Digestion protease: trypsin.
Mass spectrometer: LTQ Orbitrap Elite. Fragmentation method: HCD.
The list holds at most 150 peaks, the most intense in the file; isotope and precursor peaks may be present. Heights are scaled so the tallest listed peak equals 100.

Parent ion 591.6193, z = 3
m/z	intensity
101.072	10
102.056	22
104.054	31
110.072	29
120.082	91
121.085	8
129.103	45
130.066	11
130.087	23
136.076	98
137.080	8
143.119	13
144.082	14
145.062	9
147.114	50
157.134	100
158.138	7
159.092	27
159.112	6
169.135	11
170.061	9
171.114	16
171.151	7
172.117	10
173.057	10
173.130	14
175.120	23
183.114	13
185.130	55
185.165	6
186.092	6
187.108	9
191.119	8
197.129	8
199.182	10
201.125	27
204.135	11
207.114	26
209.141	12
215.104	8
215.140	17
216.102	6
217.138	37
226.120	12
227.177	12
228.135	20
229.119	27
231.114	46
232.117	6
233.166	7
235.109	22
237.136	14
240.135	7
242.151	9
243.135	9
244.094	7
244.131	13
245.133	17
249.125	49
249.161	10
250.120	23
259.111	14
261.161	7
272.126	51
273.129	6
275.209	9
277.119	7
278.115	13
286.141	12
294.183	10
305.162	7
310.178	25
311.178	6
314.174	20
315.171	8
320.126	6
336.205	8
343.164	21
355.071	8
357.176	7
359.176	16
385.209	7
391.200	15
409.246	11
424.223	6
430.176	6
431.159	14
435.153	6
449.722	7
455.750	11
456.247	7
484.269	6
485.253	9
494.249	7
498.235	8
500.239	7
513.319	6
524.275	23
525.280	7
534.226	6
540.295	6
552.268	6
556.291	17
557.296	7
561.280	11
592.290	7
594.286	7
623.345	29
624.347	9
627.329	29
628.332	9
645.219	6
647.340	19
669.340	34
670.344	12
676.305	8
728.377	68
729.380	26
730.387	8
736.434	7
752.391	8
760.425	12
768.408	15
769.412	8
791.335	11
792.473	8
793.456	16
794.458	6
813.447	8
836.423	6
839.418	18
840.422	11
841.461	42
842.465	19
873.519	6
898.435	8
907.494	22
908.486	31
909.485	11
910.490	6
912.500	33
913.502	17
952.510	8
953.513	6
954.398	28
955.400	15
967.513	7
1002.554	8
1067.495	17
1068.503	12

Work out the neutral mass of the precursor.
Evaluating 3 × (m/z − 1.00728) gives 1771.836 Da.

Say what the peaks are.
147.114: y1 | 310.178: y2 | 424.223: y3 | 561.280: y4 | 676.305: y5 | 791.335: y6 | 954.398: y7 | 185.130: b2 | 129.103: y1-H2O | 130.087: y1-NH3 | 157.134: a2 | 359.176: int MLN | 391.200: int LNY | 104.054: immonium M | 110.072: immonium H | 136.076: immonium Y | 137.080: immonium Y isotope | 158.138: a2 isotope | 955.400: y7 isotope

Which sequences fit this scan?
ALMLNYIYDDHNYK
Match probability: 0.99
Next best: -
Likely also present: GDVALTAAYFR (2+), giving 173.057: b2 | 175.120: y1 | 272.126: b3 | 343.164: b4 | 456.247: b5 | 485.253: y3 | 556.291: y4 | 557.296: b6 | 627.329: y5 | 628.332: b7 | 728.377: y6 | 841.461: y7 | 912.500: y8